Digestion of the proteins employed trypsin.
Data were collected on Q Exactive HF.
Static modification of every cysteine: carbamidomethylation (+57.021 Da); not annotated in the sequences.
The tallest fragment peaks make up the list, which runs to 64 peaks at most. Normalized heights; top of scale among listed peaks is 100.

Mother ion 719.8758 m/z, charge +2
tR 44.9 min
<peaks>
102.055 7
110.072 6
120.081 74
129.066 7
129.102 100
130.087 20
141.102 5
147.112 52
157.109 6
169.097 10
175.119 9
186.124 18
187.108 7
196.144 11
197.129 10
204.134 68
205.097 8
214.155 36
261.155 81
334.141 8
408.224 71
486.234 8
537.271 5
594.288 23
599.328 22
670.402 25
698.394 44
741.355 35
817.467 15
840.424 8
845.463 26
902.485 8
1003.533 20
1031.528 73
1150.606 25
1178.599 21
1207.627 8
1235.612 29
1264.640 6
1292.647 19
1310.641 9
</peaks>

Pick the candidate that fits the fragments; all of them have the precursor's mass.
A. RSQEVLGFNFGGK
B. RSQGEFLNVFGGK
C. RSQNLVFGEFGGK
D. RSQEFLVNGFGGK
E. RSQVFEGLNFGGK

Best fit: C

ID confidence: 99%
Fragment annotation: 129.102 [y1-H2O+]; 261.155 [y3+]; 120.081 [immonium F]; 1031.528 [b9+]; 408.224 [y4+]; 204.134 [y2+]; 147.112 [y1+]; 698.394 [b6+]; 741.355 [y7+]; 1235.612 [b11+]; 845.463 [b7+]; 670.402 [a6+]; 1150.606 [a10+]; 594.288 [y6+]; 599.328 [b5+]; 1178.599 [b10+]; 130.087 [y1-NH3+]; 1003.533 [a9+]; 1292.647 [b12+]; 186.124 [y2-H2O+]; 817.467 [a7+]; 205.097 [internal FG]; 840.424 [y8+]; 334.141 [internal FGE]; 1207.627 [a11+]; 902.485 [b8+]; 102.055 [immonium E]; 187.108 [y2-NH3+]; 1264.640 [y12-H2O+]; 537.271 [y5+]